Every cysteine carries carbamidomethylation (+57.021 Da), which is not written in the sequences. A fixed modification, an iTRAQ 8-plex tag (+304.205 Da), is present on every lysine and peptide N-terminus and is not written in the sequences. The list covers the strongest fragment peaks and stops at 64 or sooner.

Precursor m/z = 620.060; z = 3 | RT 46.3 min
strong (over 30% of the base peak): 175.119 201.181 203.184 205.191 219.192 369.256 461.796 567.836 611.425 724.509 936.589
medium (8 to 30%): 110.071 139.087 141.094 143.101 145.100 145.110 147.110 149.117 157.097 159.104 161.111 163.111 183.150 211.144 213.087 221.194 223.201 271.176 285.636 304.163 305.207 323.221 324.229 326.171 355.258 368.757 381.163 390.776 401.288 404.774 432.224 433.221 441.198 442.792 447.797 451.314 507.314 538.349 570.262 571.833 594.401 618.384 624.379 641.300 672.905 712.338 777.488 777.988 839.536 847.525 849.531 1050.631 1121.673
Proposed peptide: KANPDLPILIR
Match confidence: very strong, 99%
Share of listed intensity explained: 49%
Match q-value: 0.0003
Peak annotations:
y1	175.119
int. LP-CO	183.150
int. LP	211.144
int. PD	213.087
y2-NH3	271.176
int. LPI	324.229
int. PDL	326.171
b1 2+	369.256
y3	401.288
b2 2+	404.774
b3 2+	461.796
b5 2+	567.836
y5-NH3	594.401
y5	611.425
b6 2+	624.379
b7 2+	672.905
y6	724.509
b9-NH3 2+	777.488
b9-NH3 2+ isotope	777.988
y7	839.536
y8	936.589
y9	1050.631
y10	1121.673

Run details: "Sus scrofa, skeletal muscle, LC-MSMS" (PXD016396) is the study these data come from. The sample under study is from Sus scrofa domesticus. The sample: run type: fraction series; strain: Duroc x Landrace x Large White crossbred; material: longissimus dorsi skeletal muscle; multiplexed diets: control (1.31% lysine), lysine deficiency (0.83% lysine), lysine rescue, pooled reference; fraction: 8. The protein sample was treated with trypsin for digestion. Instrument: Orbitrap Fusion, HCD.